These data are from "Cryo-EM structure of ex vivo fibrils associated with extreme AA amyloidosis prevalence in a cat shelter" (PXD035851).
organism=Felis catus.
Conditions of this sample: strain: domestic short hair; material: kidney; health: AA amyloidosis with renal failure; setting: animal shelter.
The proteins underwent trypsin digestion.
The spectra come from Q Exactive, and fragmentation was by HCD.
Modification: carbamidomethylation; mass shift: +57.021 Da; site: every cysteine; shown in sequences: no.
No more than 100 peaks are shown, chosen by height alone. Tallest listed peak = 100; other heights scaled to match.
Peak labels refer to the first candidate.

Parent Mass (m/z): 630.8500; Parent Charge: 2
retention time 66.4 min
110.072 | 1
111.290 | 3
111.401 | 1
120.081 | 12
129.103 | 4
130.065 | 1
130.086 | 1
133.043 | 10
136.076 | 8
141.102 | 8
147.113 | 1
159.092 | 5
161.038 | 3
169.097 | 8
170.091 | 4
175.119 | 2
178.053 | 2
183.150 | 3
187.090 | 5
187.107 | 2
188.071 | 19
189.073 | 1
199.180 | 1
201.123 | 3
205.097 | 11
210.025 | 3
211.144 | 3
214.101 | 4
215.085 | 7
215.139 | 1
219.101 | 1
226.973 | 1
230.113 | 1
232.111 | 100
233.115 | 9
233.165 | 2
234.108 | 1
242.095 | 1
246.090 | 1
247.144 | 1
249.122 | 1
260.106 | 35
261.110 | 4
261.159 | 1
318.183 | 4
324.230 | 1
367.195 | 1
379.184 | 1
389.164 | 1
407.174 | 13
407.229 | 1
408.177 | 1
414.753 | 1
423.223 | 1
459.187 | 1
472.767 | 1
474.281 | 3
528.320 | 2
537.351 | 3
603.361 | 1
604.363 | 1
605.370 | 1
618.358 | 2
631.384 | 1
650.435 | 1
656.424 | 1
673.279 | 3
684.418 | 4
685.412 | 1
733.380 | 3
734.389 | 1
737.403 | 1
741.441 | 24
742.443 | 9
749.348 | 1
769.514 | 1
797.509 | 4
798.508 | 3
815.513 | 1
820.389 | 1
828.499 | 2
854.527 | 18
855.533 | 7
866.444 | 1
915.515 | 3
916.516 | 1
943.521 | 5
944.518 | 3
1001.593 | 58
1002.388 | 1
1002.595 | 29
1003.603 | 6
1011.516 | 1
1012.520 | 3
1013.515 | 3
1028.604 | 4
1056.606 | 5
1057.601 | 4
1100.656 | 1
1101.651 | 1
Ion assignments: 205.10: y1+ +W, 318.18: y2+ +L, 528.32: y4+ +PI, 684.42: y5+ +R, 741.44: y6+ +G, 854.53: y7+ +L, 1001.59: y8+ +F, 1100.66: y9+ +V, 260.11: b2+ +CV, 407.17: b3+ +F, 733.38: b6+ +LGR, 367.20: b6++, 943.52: b8+ +PI, 1056.61: b9+ +L, 242.10: b2-H2O+, 389.16: b3-H2O+, 133.04: a1+, 232.11: a2+, 379.18: a3+, 1028.60: a9+, 183.15: int(PI-CO), 211.14: int(PI), 233.17: int(FL-CO), 247.14: int(VF), 261.16: int(FL), 324.23: int(PIL), 474.28: int(FLGR), 120.08: Imm-F, 159.09: Imm-W, 233.12: a2+ iso1, 261.11: b2+ iso1, 408.18: b3+ iso1, 734.39: b6+ iso1, 742.44: y6+ iso1, 855.53: y7+ iso1, 944.52: b8+ iso1, 1002.60: y8+ iso1, 1003.60: y8+ iso2, 1057.60: b9+ iso1, 1101.65: y9+ iso1
Proposed peptide: CVFLGRPILW
Conf.: 0.99
Calculated mass: 1259.6849 Da; Precursor mass error: +0.4 ppm; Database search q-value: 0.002; Source protein: FMN hydroxy acid dehydrogenase domain-containing protein (HAO2, A0ABI8A0E3); Position in protein: 298-307; Peptide ends: one end was not made by the enzyme